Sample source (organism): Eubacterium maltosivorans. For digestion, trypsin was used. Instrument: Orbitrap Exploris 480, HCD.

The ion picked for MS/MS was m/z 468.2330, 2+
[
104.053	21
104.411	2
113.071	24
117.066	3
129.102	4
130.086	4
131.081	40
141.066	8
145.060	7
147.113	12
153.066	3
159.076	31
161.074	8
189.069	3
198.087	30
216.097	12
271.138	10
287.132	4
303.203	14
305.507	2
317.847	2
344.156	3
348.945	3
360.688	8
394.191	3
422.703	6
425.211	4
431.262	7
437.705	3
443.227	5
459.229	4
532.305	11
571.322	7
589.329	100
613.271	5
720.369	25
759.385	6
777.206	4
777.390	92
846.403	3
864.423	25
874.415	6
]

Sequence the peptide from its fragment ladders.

The neutral mass of the precursor (m/z 468.2330, 2+) is 934.451 Da.

The y series is read from the C-terminus and starts from water plus a proton (19.018):
y1 147.113: +128.095 = K
y? 303.203: +156.090 = maybe R, or G + V; order not shown
y? 431.262: +128.059 = Q
y? 532.305: +101.043 = T
y? 589.329: +57.024 = G
y? 720.369: +131.040 = M
y? 777.390: +57.021 = G
y? 864.423: +87.033 = S
Last y -> MH+ (whole peptide): 71.04 = A

b series, read from the N-terminus, beginning at a proton (1.007):
b2 159.076: +158.069 = maybe A + S, or G + T; order not shown
b3 216.097: +57.021 = G

What the steps support is ASGMGTQ[156.090]K; they leave the rest open.

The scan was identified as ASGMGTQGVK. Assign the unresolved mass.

156.090 Da is GV, whose residues add up to 156.090.
Peptide mass: 934.454 Da (calculated).

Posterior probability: 99%
Ion assignments:
147.113 → y1
303.203 → y3
431.262 → y4
532.305 → y5
589.329 → y6
720.369 → y7
360.688 → y7^2
777.390 → y8
864.423 → y9
159.076 → b2
216.097 → b3
129.102 → y1-H2O
130.086 → y1-NH3
571.322 → y6-H2O
759.385 → y8-H2O
141.066 → b2-H2O
198.087 → b3-H2O
131.081 → a2
459.229 → prec-H2O^2
117.066 → int SG-CO
145.060 → int SG
161.074 → int GM-CO
189.069 → int GM
344.156 → int GTQG
104.053 → Imm-M